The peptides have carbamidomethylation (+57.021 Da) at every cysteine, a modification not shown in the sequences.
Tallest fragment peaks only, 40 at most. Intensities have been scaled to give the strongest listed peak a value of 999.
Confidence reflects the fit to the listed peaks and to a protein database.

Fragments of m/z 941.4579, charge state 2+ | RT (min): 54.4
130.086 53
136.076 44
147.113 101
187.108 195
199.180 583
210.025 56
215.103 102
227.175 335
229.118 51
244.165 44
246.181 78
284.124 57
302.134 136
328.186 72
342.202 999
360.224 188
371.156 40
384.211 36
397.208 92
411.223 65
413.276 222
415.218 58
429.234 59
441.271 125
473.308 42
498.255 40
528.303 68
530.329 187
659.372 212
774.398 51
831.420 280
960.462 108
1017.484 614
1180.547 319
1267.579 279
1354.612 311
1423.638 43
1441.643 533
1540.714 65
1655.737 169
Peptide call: LIDVSSSYGEGDEGLNVK
Probability: 0.99
Alternatives: -
Calculated monoisotopic mass: 1880.9004 Da
Backbone bonds with an ion: 16 of 17
Species: Porites lobata
Observed mass: 1880.901 Da
Cleavage: one end was not made by the enzyme
Residues the ladder does not order: none
Interpreted peaks:
130.086 53 y1-NH3
136.076 44 immonium Y
147.113 101 y1
187.108 195 int(VS)
199.180 583 a2
210.025 56 ?
215.103 102 int(DV)
227.175 335 b2
229.118 51 int(ID)
244.165 44 ?
246.181 78 y2
284.124 57 int(DVS-H2O)
302.134 136 int(DVS)
328.186 72 int(IDV)
342.202 999 b3
360.224 188 y3
371.156 40 ?
384.211 36 ?
397.208 92 ?
411.223 65 ?
413.276 222 a4
415.218 58 int(IDVS)
429.234 59 ?
441.271 125 b4
473.308 42 y4
498.255 40 ?
528.303 68 b5
530.329 187 y5
659.372 212 y6
774.398 51 y7
831.420 280 y8
960.462 108 y9
1017.484 614 y10
1180.547 319 y11
1267.579 279 y12
1354.612 311 y13
1423.638 43 y14-H2O
1441.643 533 y14
1540.714 65 y15
1655.737 169 y16

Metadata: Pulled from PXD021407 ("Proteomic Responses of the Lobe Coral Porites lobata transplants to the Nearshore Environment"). Species sampled: Porites lobata. Recorded for this sample: material: coral fragment; extract: host S9 post-mitochondrial protein fraction, tryptic digest. Proteolysis was carried out with trypsin. Spectra from Q Exactive, fragmentation method HCD.